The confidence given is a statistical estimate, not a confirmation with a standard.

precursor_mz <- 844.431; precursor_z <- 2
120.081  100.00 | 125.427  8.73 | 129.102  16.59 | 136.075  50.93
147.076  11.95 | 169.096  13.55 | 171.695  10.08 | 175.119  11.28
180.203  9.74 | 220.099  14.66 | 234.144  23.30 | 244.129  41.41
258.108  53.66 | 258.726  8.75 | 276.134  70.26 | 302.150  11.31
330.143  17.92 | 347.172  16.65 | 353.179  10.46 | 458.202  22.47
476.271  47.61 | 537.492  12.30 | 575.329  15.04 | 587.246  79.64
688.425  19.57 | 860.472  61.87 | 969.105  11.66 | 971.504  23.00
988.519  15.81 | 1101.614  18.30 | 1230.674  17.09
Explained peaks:
120.081  immonium F
587.246  b5
276.134  internal-FQ
860.472  y8
258.108  internal-QE
476.271  y4
234.144  y2
971.504  y9-17
458.202  b4
688.425  y6
1101.614  y10
330.143  b3
347.172  internal-AFQ
129.102  y1-18
988.519  y9
302.150  a3
Putative peptide: (pyro)-QAFQELQGDLVELSK (prob. 0.99)
Calculated mass: 1686.8465 Da; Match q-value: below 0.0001; Taxon: Mus musculus

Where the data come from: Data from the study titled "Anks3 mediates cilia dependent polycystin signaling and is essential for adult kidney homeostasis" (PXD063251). Sample origin: Mus musculus. Recorded for this sample: strain: Pkd1 flox/flox; Pax8rtTA; TetOCre; material: primary kidney cell culture; extract: anti-Anks3 immunoprecipitate, 75 kDa gel band. The sample was digested using trypsin. Spectra from Q Exactive Plus.